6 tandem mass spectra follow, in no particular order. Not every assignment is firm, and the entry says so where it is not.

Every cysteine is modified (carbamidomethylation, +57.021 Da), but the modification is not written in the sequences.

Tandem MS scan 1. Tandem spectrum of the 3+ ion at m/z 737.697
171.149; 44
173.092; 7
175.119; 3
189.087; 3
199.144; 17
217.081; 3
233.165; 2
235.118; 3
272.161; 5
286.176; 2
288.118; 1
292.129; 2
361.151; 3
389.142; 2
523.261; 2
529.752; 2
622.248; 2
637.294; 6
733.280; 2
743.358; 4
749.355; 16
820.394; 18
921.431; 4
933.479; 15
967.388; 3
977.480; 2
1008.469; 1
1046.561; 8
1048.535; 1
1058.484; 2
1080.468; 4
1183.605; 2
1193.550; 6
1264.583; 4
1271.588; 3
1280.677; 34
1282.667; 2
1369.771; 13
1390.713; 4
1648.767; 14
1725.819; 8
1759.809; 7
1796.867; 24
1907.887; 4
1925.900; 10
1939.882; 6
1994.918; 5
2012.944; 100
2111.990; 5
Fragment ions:
a2	171.149
y1	175.119
int. SE-CO	189.087
b2	199.144
int. SE	217.081
int. PH	235.118
b3	286.176
int. SEA	288.118
int. YQ	292.129
int. AD(-h2o)GY	389.142
y4	523.261
y6	749.355
y7	820.394
y8	933.479
y9	1046.561
y11	1280.677
y12-H2O	1390.713
y15	1725.819
y16	1796.867
y17-H2O	1907.887
y17	1925.900
y18-H2O	1994.918
y18	2012.944
Match: VVSEAD(-h2o)GYQPHLIAPEQGYR
Probability: 80%

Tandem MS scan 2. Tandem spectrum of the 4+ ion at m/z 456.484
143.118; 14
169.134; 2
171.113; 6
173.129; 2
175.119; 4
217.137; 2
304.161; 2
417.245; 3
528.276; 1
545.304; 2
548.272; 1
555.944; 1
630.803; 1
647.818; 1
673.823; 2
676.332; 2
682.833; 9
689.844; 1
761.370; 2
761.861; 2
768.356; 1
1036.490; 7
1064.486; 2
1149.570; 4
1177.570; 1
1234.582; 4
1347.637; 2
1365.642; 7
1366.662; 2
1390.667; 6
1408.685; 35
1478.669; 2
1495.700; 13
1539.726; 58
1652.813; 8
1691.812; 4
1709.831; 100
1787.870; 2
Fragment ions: no ion series assigned
Match: no confident match

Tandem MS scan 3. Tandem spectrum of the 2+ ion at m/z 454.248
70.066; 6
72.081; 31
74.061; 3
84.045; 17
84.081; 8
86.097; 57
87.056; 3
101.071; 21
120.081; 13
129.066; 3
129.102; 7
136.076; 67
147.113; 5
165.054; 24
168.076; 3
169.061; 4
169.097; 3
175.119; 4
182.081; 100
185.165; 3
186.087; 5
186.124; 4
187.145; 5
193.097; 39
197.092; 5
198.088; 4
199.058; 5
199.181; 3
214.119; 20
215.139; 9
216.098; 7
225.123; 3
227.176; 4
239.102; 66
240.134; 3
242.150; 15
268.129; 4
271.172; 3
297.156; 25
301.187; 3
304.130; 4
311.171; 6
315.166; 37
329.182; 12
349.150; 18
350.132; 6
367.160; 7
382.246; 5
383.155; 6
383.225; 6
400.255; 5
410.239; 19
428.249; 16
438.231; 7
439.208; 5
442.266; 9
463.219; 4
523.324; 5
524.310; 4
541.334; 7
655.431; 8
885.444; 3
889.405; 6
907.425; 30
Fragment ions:
immonium V	72.081
immonium T	74.061
immonium Q-NH3	84.045
immonium L/I	86.097
immonium N	87.056
immonium Q	101.071
immonium Y	136.076
y1	182.081
int. QG	186.087
a2	186.124
int. TL-CO	187.145
b2-NH3	197.092
int. NT-H2O	198.088
int. LL-CO	199.181
b2	214.119
int. TL	215.139
int. NT	216.098
int. LL	227.176
y2	239.102
int. LQ	242.150
b3-H2O	297.156
int. NTL-H2O	311.171
b3	315.166
int. NTL	329.182
y3-H2O	349.150
y3-NH3	350.132
y3	367.160
a4	400.255
b4-H2O	410.239
b4	428.249
int. NTLL	442.266
y4-NH3	463.219
b5-H2O	523.324
b5-NH3	524.310
b5	541.334
Match: VNTLLQGY
Probability: 99%
Calculated mass: 906.4811 Da
Cleavages seen: 6 of 7
Order taken from the database: V1-N2

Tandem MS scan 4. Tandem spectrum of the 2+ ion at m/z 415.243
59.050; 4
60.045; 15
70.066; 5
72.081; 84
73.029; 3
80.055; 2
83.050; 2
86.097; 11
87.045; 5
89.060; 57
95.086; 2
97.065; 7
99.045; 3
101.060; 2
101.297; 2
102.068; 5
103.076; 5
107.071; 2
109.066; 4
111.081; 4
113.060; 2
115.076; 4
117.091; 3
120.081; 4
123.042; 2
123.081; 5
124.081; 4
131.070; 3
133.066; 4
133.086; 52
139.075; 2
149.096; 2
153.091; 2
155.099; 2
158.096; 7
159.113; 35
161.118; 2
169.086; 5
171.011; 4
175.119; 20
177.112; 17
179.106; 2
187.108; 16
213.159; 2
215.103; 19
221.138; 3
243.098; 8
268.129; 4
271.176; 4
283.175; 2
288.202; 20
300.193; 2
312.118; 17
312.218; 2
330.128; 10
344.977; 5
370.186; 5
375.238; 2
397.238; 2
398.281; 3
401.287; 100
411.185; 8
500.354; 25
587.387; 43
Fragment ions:
immonium S	60.045
immonium P	70.066
immonium V	72.081
immonium L/I	86.097
int. SV-CO	159.113
y1	175.119
int. SV	187.108
int. VL	213.159
a2	215.103
b2	243.098
y2-NH3	271.176
y2	288.202
int. SVL	300.193
b3-H2O	312.118
b3	330.128
y3	401.287
b4-H2O	411.185
y4	500.354
y5	587.387
Match: EP(ox)SVLLR
Probability: 75%

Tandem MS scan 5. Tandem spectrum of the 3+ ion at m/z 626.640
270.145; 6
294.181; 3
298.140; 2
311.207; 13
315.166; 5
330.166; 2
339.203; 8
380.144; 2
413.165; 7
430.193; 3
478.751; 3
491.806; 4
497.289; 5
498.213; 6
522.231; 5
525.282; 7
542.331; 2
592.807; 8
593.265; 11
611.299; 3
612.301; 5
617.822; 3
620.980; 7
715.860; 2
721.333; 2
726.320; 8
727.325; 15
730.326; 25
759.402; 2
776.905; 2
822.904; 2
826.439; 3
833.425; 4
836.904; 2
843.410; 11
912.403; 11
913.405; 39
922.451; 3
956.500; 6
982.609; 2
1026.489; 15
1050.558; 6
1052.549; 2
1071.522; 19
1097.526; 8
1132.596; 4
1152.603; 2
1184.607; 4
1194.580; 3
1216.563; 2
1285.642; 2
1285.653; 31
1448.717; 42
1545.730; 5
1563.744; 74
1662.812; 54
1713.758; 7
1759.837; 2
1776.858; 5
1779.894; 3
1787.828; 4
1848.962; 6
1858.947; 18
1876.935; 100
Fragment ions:
b3-NH3	298.140
b3	315.166
int. TID	330.166
int. DYT	380.144
b4-NH3	413.165
b4	430.193
y8(2+)	478.751
y4	522.231
y10(2+)	592.807
y12-H2O(2+)	715.860
y6	730.326
y14-H2O(2+)	822.904
y7	843.410
y8	956.500
y9	1071.522
y10	1184.607
b11	1285.642
y11	1285.653
y12	1448.717
y13-H2O	1545.730
y13	1563.744
y14	1662.812
y15-NH3	1759.837
y15	1776.858
Match: TNVDYTIDLLHASD(-h2o)YR
Probability: 80%
Other possibilities: TNVDYTIDLLHAS(-h2o)DYR (confidence 5%)

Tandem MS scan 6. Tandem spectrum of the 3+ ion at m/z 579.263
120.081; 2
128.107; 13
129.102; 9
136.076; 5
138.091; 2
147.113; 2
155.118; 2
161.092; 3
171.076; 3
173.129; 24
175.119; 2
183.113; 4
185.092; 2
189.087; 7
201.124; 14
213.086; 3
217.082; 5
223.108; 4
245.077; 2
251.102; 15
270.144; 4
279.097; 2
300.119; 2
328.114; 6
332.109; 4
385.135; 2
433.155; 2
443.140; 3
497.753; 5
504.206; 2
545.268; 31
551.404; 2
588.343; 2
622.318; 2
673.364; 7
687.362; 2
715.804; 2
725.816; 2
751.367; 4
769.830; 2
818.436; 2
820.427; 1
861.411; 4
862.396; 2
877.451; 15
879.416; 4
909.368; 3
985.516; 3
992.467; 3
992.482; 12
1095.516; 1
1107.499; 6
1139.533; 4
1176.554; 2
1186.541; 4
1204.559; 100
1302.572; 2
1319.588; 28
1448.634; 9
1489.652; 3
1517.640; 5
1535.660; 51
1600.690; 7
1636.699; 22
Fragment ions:
immonium F	120.081
int. TS-CO	161.092
int. TS-H2O	171.076
a2	173.129
y1	175.119
b2-H2O	183.113
int. DP-CO	185.092
int. TS	189.087
b2	201.124
int. DP	213.086
int. SE	217.082
int. ED	245.077
b3-H2O	270.144
int. DPD	328.114
int. SED	332.109
int. PDDG	385.135
int. TSED	433.155
int. DPDD	443.140
y5	545.268
y6	673.364
y7	820.427
y8	877.451
y9	992.482
y10	1107.499
y11-H2O	1186.541
y11	1204.559
y12-NH3	1302.572
y12	1319.588
y13	1448.634
y14-H2O	1517.640
y14	1535.660
y15	1636.699
Match: VTSEDPDDGFKPTS(fo)GR
Probability: 55%
Other possibilities: VTSEDPDDGFKPT(fo)SGR (confidence 35%)

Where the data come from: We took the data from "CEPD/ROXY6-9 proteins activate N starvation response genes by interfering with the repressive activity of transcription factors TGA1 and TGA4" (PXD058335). The sample was obtained from Arabidopsis thaliana. Proteolysis was carried out with trypsin. The instrument was Q Exactive HF. Fragment peaks have been charge-reduced to 1+ wherever their charge could be determined.